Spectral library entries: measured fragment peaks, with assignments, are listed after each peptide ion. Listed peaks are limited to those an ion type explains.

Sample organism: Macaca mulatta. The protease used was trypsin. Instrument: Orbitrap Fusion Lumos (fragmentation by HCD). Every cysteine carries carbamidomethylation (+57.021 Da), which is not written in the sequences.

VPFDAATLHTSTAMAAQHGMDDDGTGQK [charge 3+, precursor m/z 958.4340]
mz:169.134 ab:29 a2
mz:197.129 ab:28 b2
mz:217.134 ab:13 int. PF-CO
mz:239.113 ab:10 int. HT
mz:245.128 ab:12 int. PF
mz:258.144 ab:10 y2-NH3
mz:332.193 ab:17 y3
mz:360.156 ab:51 int. PFD
mz:431.194 ab:23 int. PFDA
mz:459.227 ab:15 b4
mz:490.265 ab:47 y5
mz:530.264 ab:17 b5
mz:580.738 ab:44 y11^2
mz:605.291 ab:19 y6
mz:636.257 ab:10 y12-NH3^2
mz:720.317 ab:16 y7
mz:722.348 ab:13 b14^2
mz:910.893 ab:13 y18^2
mz:925.416 ab:48 y27^3
mz:952.765 ab:21 p-NH3^3
mz:961.419 ab:24 y19^2
mz:966.392 ab:16 y9
mz:1020.935 ab:22 y20-H2O^2
mz:1023.408 ab:100 y10
mz:1029.934 ab:46 y20^2
mz:1086.481 ab:17 y21^2
mz:1137.006 ab:28 y22^2
mz:1142.456 ab:11 y11-H2O
mz:1160.464 ab:68 y11
mz:1172.513 ab:16 y23^2
mz:1208.042 ab:12 y24^2
mz:1359.569 ab:17 y13
mz:1430.614 ab:24 y14
Reliability: 0.99

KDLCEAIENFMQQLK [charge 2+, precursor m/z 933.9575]
mz:226.120 ab:30 b2-H2O
mz:244.130 ab:17 b2
mz:260.198 ab:36 y2
mz:357.215 ab:40 b3
mz:361.120 ab:28 int. CEA
mz:370.246 ab:19 y3-H2O
mz:371.232 ab:18 y3-NH3
mz:388.257 ab:32 y3
mz:499.291 ab:21 y4-NH3
mz:516.315 ab:26 y4
mz:646.279 ab:33 b5
mz:647.355 ab:42 y5
mz:717.322 ab:50 b6
mz:794.417 ab:27 y6
mz:830.402 ab:42 b7
mz:908.484 ab:50 y7
mz:925.442 ab:37 p-NH3^2
mz:959.462 ab:23 b8
mz:1037.513 ab:100 y8
mz:1073.497 ab:34 b9
mz:1150.594 ab:63 y9
mz:1220.559 ab:50 b10
mz:1221.617 ab:77 y10
mz:1350.674 ab:48 y11
mz:1479.654 ab:23 b12
mz:1510.705 ab:32 y12
Reliability: 0.99

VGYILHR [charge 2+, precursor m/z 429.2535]
mz:110.071 ab:4 imm. H
mz:112.086 ab:2 imm. R-NH3
mz:129.102 ab:9 a2
mz:136.075 ab:69 imm. Y
mz:157.097 ab:11 b2
mz:158.091 ab:2 y1-NH3
mz:175.119 ab:26 y1
mz:193.097 ab:9 int. GY-CO
mz:221.091 ab:4 int. GY
mz:249.160 ab:13 int. YI-CO
mz:251.150 ab:2 int. LH
mz:269.677 ab:5 y4^2
mz:277.156 ab:3 int. YI
mz:294.167 ab:2 y2-H2O
mz:295.151 ab:6 y2-NH3
mz:312.178 ab:22 y2
mz:320.160 ab:16 b3
mz:334.176 ab:4 int. GYI
mz:351.207 ab:9 y5^2
mz:379.719 ab:14 y6^2
mz:408.235 ab:4 y3-NH3
mz:425.262 ab:74 y3
mz:521.320 ab:3 y4-NH3
mz:538.346 ab:55 y4
mz:683.394 ab:2 b6
mz:684.387 ab:3 y5-NH3
mz:701.410 ab:34 y5
mz:741.404 ab:5 y6-NH3
mz:758.431 ab:100 y6
Reliability: 0.99

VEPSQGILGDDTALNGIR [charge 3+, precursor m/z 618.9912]
mz:171.113 ab:17 int. GI
mz:175.119 ab:20 y1
mz:201.124 ab:64 a2
mz:217.082 ab:16 int. DT
mz:229.118 ab:36 b2
mz:295.140 ab:20 int. PSQ-H2O
mz:313.152 ab:21 int. PSQ
mz:345.226 ab:17 y3
mz:459.269 ab:64 y4
mz:483.258 ab:29 int. PSQGI
mz:572.353 ab:95 y5
mz:598.287 ab:30 b6
mz:643.393 ab:62 y6
mz:711.369 ab:48 b7
mz:744.443 ab:39 y7
mz:859.471 ab:35 y8
mz:974.492 ab:36 y9
mz:1031.511 ab:100 y10
mz:1144.595 ab:55 y11
Reliability: 0.99